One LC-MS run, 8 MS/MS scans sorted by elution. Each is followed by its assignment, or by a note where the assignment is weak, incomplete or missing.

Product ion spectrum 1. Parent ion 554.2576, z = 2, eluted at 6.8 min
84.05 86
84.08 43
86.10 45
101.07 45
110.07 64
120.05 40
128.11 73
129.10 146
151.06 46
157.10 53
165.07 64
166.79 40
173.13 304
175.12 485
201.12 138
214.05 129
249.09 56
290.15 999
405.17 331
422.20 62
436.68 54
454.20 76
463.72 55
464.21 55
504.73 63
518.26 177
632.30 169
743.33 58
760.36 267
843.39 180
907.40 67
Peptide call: not identified
Neutral mass: 1106.501 Da

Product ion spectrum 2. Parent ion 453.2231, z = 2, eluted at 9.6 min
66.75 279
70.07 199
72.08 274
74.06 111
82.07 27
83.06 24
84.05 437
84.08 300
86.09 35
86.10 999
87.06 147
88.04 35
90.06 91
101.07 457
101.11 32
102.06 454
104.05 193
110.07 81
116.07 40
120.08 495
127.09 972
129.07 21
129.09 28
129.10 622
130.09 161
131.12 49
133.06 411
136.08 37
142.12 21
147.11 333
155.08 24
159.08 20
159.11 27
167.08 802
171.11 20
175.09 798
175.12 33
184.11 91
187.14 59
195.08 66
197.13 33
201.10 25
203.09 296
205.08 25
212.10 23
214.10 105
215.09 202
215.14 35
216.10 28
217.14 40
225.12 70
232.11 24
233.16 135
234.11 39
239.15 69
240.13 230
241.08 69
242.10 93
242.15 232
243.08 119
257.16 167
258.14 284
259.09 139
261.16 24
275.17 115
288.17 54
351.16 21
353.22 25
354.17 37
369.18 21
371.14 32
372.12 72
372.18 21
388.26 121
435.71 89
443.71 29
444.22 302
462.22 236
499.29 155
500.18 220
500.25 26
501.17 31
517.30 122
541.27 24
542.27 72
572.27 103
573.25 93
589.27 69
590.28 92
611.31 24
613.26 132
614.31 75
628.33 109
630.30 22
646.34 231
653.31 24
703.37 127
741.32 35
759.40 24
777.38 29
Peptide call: QMEELQK
Posterior probability: 90%
Share of listed intensity explained: 43% | Neutral mass: 904.432 Da
Labelled peaks:
- y1, 147.11
- y2, 275.17
- y3, 388.26
- y4, 517.30
- y5, 646.34
- y6, 777.38
- y1-H2O, 129.10
- y1-NH3, 130.09
- y2-H2O, 257.16
- y2-NH3, 258.14
- y4-H2O, 499.29
- y5-H2O, 628.33
- b2-H2O, 242.10
- b2-NH3, 243.08
- b3-H2O, 371.14
- b3-NH3, 372.12
- b4-H2O, 500.18
- b4-NH3, 501.17
- b5-H2O, 613.26
- b6-H2O, 741.32
- a1, 101.07
- a2, 232.11
- p-H2O^2, 444.22
- immonium E-H2O, 84.05
- immonium K-NH3, 84.08
- immonium L/I, 86.10
- immonium K, 101.11
- immonium E, 102.06
- immonium M, 104.05

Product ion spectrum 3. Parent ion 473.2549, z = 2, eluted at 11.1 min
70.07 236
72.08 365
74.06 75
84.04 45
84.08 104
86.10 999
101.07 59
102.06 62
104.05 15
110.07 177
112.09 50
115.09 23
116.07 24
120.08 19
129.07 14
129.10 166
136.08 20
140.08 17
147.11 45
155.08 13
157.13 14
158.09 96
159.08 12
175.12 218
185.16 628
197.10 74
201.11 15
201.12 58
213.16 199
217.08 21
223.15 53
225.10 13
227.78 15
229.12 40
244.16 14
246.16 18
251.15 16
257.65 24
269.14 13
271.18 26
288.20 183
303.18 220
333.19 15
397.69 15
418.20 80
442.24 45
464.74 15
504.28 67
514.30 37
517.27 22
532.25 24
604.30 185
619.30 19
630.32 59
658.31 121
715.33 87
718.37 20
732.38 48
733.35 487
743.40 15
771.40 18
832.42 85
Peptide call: GRLDSELR
Posterior probability: 35%
Not ruled out: VIDASGDIR (15%)
The evidence is split between these peptides.
Neutral mass: 944.495 Da
Labelled peaks under the best match:
- y1, 175.12
- y2, 288.20
- y4, 504.28
- y5, 619.30
- y6, 732.38
- b4, 442.24
- b6, 658.31
- b7, 771.40
- y1-NH3, 158.09
- y2-NH3, 271.18
- b2-NH3, 197.10
- a6, 630.32
- a7, 743.40
- p-NH3^2, 464.74
- immonium E-H2O, 84.04
- immonium L/I, 86.10
- immonium E, 102.06
- immonium R-NH3, 112.09

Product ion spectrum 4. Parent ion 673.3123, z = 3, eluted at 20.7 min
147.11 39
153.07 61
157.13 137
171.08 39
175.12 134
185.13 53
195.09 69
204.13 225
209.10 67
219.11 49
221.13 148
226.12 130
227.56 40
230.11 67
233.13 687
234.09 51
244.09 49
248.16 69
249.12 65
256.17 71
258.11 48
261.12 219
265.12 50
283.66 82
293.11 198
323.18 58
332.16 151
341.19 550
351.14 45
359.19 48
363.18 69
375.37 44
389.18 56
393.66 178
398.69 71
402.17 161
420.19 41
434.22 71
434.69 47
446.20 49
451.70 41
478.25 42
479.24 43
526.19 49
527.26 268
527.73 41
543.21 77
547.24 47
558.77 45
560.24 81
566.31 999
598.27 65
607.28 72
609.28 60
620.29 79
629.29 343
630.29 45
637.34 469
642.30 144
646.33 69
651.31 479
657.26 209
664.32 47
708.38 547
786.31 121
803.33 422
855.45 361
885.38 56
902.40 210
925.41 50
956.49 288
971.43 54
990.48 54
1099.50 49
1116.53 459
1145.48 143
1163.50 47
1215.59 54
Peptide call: PYAGGNNEVC[Carbamidomethyl]TFAAPQHGK
Posterior probability: 90%
Share of listed intensity explained: 65% | Neutral mass: 2016.915 Da
Labelled peaks:
- y1, 147.11
- y2, 204.13
- y3, 341.19
- y5, 566.31
- y5^2, 283.66
- y6, 637.34
- y7, 708.38
- y8, 855.45
- y9, 956.49
- y10, 1116.53
- y10^2, 558.77
- y11, 1215.59
- b2, 261.12
- b3, 332.16
- b4, 389.18
- b5, 446.20
- b6, 560.24
- b8, 803.33
- b9, 902.40
- y3-H2O, 323.18
- y10-NH3, 1099.50
- b6-NH3, 543.21
- b7-NH3, 657.26
- b8-NH3, 786.31
- b9-NH3, 885.38
- b11-H2O, 1145.48
- a2, 233.13
- int. HG, 195.09
- int. FA, 219.11
- int. TF-CO, 221.13
- int. PQ, 226.12
- int. NE, 244.09
- int. TF, 249.12
- int. PQH, 363.18

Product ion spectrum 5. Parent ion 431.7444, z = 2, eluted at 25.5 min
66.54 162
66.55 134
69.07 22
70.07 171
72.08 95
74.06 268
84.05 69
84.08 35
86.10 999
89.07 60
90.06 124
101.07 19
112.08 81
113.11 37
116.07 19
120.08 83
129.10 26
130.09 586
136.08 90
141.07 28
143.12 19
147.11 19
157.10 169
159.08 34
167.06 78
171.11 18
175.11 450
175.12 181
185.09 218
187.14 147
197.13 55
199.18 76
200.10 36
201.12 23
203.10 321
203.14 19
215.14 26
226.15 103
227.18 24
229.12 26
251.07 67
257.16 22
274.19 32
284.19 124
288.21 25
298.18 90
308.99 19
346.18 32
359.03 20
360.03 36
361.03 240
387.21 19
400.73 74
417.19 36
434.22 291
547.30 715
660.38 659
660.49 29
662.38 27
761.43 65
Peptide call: unassigned
Neutral mass: 861.474 Da

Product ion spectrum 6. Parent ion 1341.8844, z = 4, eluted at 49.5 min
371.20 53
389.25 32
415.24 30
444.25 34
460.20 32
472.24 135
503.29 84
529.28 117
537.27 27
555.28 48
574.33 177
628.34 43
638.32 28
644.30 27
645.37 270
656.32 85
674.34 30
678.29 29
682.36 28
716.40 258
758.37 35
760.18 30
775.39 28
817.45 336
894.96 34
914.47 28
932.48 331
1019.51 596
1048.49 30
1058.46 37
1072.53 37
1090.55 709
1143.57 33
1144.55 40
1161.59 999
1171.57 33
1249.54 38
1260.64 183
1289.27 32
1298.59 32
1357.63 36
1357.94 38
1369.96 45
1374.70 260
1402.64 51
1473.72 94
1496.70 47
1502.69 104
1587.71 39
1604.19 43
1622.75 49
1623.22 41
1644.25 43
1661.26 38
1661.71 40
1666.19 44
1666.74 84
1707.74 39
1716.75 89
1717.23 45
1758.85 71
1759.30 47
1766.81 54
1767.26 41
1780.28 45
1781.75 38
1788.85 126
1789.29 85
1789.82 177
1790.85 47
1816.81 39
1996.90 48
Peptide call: no confident match
Neutral mass: 5363.508 Da

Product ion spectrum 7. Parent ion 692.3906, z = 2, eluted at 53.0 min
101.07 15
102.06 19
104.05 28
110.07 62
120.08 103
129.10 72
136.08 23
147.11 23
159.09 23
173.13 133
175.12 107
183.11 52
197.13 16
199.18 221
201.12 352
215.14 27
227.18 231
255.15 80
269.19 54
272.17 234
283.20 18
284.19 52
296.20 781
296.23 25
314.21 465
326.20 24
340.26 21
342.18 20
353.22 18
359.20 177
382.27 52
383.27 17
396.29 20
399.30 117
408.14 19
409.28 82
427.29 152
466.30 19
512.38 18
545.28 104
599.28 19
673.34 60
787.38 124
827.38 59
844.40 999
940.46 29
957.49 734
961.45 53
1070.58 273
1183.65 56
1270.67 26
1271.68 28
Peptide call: LLNQNMLLTAPR
Posterior probability: 15%
Not ruled out: LGLKESRDAAAPR (10%)
The evidence is split between these peptides.
Neutral mass: 1382.767 Da
Labelled peaks under the best match:
- y1, 175.12
- y2, 272.17
- y11, 1270.67
- b2, 227.18
- y2-NH3, 255.15
- a2, 199.18
- immonium Q, 101.07
- immonium M, 104.05
- y11 iso1, 1271.68

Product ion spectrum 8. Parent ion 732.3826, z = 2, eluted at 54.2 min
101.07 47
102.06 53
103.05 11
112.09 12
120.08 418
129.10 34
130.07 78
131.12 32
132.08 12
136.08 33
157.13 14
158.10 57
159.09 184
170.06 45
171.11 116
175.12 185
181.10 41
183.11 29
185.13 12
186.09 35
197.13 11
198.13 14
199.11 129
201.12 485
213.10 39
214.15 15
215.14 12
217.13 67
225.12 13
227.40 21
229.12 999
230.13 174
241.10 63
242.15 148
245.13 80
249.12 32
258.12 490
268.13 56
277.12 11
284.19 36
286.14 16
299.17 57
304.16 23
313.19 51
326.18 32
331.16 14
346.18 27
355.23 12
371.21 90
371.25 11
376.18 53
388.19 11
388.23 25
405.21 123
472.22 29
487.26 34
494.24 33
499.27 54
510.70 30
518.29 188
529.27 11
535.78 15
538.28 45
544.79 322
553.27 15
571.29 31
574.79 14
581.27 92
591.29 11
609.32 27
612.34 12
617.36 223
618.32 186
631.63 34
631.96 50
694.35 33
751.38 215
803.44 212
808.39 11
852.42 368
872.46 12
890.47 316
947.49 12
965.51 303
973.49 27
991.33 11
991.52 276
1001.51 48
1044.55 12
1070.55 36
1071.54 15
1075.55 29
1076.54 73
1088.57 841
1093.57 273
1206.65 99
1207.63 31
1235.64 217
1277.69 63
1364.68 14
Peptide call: WAIQLTGLSSTMR
Posterior probability: 90%
Share of listed intensity explained: 30% | Protein match: Xanthine dehydrogenase family protein molybdopterin-binding subunit (HNV28_02390, A0A7Y4MPC0) | Neutral mass: 1462.751 Da
Labelled peaks:
- y1, 175.12
- y4, 494.24
- y5, 581.27
- y6, 694.35
- y7, 751.38
- y8, 852.42
- y9, 965.51
- y10, 1093.57
- y11, 1206.65
- y12, 1277.69
- b2, 258.12
- b3, 371.21
- b4, 499.27
- b5, 612.34
- y1-NH3, 158.10
- y9-H2O, 947.49
- y10-H2O, 1075.55
- y10-NH3, 1076.54
- y10-H2O^2, 538.28
- a2, 230.13
- int. AIQ, 313.19
- int. IQL, 355.23
- immonium Q, 101.07
- immonium R-NH3, 112.09
- immonium W, 159.09
Further peaks fit a co-eluting peptide: VEFPTSWVITER [z=2] - b2 229.12, y2 304.16, b3 376.18, y3 405.21, y4 518.29, y5 617.36, y6 803.44, y7 890.47, y8 991.52, y9 1088.57, y10 1235.64, y11 1364.68

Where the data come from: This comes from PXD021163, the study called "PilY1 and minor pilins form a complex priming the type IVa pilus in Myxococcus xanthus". Species sampled: Myxococcus xanthus DK 1622. Sample details: strain: DK1622 derivative. Protein cleavage by trypsin. Data were collected on Q Exactive.